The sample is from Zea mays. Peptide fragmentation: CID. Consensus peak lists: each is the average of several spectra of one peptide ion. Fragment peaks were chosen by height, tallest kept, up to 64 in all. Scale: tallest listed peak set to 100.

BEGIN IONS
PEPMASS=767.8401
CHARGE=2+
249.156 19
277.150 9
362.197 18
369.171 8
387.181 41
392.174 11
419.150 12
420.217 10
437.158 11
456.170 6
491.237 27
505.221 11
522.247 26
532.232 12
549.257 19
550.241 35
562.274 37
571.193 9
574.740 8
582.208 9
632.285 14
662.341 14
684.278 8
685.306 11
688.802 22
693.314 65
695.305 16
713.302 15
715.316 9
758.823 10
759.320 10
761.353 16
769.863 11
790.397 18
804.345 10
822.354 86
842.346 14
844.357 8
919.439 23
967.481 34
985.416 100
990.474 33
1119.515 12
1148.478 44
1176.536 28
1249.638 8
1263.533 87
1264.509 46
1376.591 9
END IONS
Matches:
- SAIDYYEMAETNK 0.99
Modifications: none
Molecular formula: C66H99N15O25S
Share of listed intensity explained: 59%
Ion assignments: 362.197 -> y3, 369.171 -> b4-H2O, 387.181 -> b4, 392.174 -> internal-IDY, 456.170 -> internal-YYE, 491.237 -> y4, 522.247 -> a5, 532.232 -> b5-H2O, 550.241 -> b5, 562.274 -> y5, 571.193 -> internal-DYYE, 574.740 -> y9^2, 685.306 -> a6, 688.802 -> y11^2, 693.314 -> y6, 695.305 -> b6-H2O, 713.302 -> b6, 715.316 -> y12-H2O^2, 758.823 -> prec-H2O^2, 759.320 -> prec-NH3^2, 804.345 -> y7-H2O, 822.354 -> y7, 842.346 -> b7, 985.416 -> y8, 1148.478 -> y9, 1376.591 -> y11